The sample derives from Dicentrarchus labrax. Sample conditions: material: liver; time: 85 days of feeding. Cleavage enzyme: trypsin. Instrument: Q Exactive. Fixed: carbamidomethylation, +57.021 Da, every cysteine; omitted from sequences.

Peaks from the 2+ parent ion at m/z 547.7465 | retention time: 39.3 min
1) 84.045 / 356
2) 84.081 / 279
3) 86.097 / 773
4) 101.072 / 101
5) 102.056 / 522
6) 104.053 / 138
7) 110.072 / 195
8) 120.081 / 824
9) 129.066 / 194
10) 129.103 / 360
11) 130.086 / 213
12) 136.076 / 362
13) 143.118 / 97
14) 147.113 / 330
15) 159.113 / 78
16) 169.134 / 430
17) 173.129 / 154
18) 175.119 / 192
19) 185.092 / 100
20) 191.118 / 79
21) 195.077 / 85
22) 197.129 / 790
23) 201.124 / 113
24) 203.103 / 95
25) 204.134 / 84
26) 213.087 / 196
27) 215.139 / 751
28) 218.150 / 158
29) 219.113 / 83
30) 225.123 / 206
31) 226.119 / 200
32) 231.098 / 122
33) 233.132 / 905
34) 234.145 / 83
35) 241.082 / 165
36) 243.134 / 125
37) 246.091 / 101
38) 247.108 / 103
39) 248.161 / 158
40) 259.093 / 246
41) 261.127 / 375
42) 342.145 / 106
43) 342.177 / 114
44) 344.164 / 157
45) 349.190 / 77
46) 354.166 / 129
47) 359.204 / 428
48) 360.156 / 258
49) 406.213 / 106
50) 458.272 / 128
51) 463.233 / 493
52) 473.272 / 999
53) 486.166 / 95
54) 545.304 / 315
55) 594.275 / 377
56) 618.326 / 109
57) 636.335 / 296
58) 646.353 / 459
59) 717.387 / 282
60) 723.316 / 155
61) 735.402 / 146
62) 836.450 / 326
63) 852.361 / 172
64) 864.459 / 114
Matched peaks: y1 +K 147.113 | y2 +A 218.150 | y3 +M 349.190 | y4 +G 406.213 | y5 +G 463.233 | y6 +M 594.275 | y7 +E 723.316 | y8 +E 852.361 | b2 +EI 243.134 | y1-H2O 129.103 | y1-NH3 130.086 | y2-NH3 201.124 | b2-H2O 225.123 | b3-H2O 354.166 | a1 102.056 | a2 215.139 | internal MGG 246.091 | immonium E-H2O 84.045 | immonium K-NH3 84.081 | immonium L/I 86.097 | immonium M 104.053
First choice: EIEEMGGMAK (near certain)
Theoretical neutral mass: 1093.4784 Da | Share of listed intensity explained: 35% | Bond coverage: 8 of 9
Another precursor seems to contribute: ETFATSVPSR (2+), giving y1 175.119 | b2 231.098 | y3 359.204 | y4 458.272 | y5 545.304 | y6 646.353 | y7 717.387 | y8 864.459